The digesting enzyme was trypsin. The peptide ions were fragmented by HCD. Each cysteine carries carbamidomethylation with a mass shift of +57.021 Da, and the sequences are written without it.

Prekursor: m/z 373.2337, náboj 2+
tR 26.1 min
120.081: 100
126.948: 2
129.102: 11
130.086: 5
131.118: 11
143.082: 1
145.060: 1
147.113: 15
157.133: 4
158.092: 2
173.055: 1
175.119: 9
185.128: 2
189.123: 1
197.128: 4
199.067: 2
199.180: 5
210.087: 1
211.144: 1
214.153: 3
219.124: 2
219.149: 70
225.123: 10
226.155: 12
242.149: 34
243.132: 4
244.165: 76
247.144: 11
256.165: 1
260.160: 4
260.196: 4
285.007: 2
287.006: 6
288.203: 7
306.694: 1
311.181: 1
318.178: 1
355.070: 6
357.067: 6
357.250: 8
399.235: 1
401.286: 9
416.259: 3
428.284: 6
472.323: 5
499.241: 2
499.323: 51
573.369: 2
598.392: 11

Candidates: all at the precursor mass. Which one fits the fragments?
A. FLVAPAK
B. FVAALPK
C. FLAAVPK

B: FVAALPK. Totals of matched b and y ions: 2 for A, 8 for B and 3 for C.

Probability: 0.99
Labelled peaks:
- 120.081: imm F
- 129.102: y(1)-H2O
- 130.086: y(1)-NH3
- 143.082: AA internal
- 147.113: y(1)
- 157.133: AL-CO internal
- 185.128: AL internal
- 211.144: LP internal
- 219.149: a(2)
- 226.155: y(2)-H2O
- 242.149: VAA internal
- 244.165: y(2)
- 247.144: b(2)
- 256.165: AAL internal
- 318.178: b(3)
- 357.250: y(3)
- 428.284: y(4)
- 499.323: y(5)
- 598.392: y(6)